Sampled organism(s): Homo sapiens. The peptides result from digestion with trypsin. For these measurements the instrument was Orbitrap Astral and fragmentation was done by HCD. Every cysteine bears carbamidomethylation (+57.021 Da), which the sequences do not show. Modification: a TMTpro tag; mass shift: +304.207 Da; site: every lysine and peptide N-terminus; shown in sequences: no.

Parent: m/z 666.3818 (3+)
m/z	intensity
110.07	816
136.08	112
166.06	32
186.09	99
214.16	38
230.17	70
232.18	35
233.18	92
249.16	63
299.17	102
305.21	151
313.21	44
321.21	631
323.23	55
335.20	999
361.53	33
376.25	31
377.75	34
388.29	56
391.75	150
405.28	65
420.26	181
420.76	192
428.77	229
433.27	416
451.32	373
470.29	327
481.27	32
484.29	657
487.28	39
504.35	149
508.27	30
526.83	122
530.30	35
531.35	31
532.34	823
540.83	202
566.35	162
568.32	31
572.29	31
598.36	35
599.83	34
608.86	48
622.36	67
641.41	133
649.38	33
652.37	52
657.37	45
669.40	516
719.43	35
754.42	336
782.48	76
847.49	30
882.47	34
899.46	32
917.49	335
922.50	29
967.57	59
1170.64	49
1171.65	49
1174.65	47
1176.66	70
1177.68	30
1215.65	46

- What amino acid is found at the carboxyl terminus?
  Lysine [K].

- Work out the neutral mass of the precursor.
  1996.124 Da [(m/z − 1.00728) × 3].

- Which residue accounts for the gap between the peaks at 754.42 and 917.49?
  Measured gap 163.07 versus residue mass 163.06: a match to tyrosine (Y).

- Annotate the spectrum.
  451.32 [y1 +K] | 566.35 [y2 +D] | 754.42 [y4 +ST] | 917.49 [y5 +Y] | 1215.65 [y8 +GQL] | 433.27 [b1 +Q] | 532.34 [b2 +V] | 669.40 [b3 +H] | 335.20 [b3++] | 782.48 [b4 +I] | 391.75 [b4++] | 420.26 [b5++ +G] | 967.57 [b6 +Q] | 484.29 [b6++] | 540.83 [b7++ +L] | 622.36 [b8++ +Y] | 649.38 [y3-H2O] | 652.37 [b3-NH3] | 405.28 [a1] | 504.35 [a2] | 641.41 [a3] | 186.09 [GQ internal] | 299.17 [IGQ internal] | 110.07 [H immonium] | 136.08 [Y immonium] | 305.21 [tag ion] | 420.76 [b5++ M+1]

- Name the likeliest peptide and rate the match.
  * QVHIGQLYSTDK (firm, 99%)